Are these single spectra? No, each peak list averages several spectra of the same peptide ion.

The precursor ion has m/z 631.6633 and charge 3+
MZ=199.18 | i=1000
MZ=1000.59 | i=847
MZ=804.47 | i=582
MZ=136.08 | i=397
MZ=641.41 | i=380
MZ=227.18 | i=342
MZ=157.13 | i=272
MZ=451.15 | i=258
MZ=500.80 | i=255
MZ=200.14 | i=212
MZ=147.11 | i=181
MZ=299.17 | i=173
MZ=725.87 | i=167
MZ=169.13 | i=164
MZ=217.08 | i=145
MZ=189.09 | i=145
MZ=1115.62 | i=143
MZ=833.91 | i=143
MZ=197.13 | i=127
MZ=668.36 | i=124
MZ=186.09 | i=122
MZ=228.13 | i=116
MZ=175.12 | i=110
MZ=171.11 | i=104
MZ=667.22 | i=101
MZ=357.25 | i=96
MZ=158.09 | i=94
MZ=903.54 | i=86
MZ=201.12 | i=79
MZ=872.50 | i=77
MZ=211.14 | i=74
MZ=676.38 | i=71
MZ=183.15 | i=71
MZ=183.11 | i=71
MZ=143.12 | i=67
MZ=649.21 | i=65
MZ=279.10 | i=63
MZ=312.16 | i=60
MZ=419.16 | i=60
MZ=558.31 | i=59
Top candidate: LLSEN[Deamidated]GYDPVYGARPLK
ID confidence: confident, 99%
Competing matches: none close
Modified residues: deamidation on N5
Theoretical neutral mass: 1891.9680 Da
Organism: Escherichia coli
What each peak is:
- 136.08: imm(Y)
- 147.11: y1
- 169.13: int. PV-CO
- 183.11: int. LS-H2O
- 183.15: int. PL-CO
- 189.09: int. SE-CO
- 197.13: int. PV
- 199.18: a2
- 201.12: int. LS
- 211.14: int. PL
- 217.08: int. SE
- 227.18: b2
- 279.10: int. YD
- 312.16: int. DPV
- 357.25: y3
- 451.15: int. N[Deamidated]GYD
- 500.80: y9^2+
- 558.31: y10^2+
- 641.41: y6
- 668.36: y12^2+
- 725.87: y13^2+
- 804.47: y7
- 833.91: y15^2+
- 903.54: y8
- 1000.59: y9
- 1115.62: y10

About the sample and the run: The sample was taken from Escherichia coli. Fragmentation was carried out by HCD.